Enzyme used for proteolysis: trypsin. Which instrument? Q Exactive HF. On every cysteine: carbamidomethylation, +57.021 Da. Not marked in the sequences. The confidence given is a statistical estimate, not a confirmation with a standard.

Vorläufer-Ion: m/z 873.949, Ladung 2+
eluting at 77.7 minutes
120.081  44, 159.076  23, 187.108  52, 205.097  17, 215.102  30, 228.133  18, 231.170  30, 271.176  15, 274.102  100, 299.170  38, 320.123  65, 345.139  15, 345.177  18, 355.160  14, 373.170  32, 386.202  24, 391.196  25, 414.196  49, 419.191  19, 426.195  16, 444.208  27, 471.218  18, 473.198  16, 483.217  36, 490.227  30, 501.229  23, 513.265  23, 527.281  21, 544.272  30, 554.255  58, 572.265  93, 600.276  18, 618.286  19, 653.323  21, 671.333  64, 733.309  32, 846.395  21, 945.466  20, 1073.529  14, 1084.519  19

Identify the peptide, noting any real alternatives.
SADVAGAVIDGAGLGFDVL
Certainty: almost certain, 99%

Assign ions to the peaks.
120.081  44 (imm F), 159.076  23 (b2), 187.108  52 (internal DV-CO), 205.097  17 (internal GF), 215.102  30 (internal DV), 228.133  18 (internal VAG), 231.170  30 (y2), 271.176  15 (?), 274.102  100 (b3), 299.170  38 (internal VAGA), 320.123  65 (internal GFD), 345.139  15 (?), 345.177  18 (a4), 355.160  14 (b4-H2O), 373.170  32 (b4), 386.202  24 (?), 391.196  25 (?), 414.196  49 (?), 419.191  19 (internal GFDV), 426.195  16 (b5-H2O), 444.208  27 (b5), 471.218  18 (?), 473.198  16 (?), 483.217  36 (b6-H2O), 490.227  30 (?), 501.229  23 (b6), 513.265  23 (?), 527.281  21 (?), 544.272  30 (a7), 554.255  58 (b7-H2O), 572.265  93 (b7), 600.276  18 (?), 618.286  19 (?), 653.323  21 (b8-H2O), 671.333  64 (b8), 733.309  32 (?), 846.395  21 (?), 945.466  20 (y10-H2O), 1073.529  14 (?), 1084.519  19 (b13)

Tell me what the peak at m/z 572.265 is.
m/z 572.265 corresponds to b7, i.e. the first 7 residues (SADVAGA), charge 1+.

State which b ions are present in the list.
b2, b3, b4, b5, b6, b7, b8 and b13.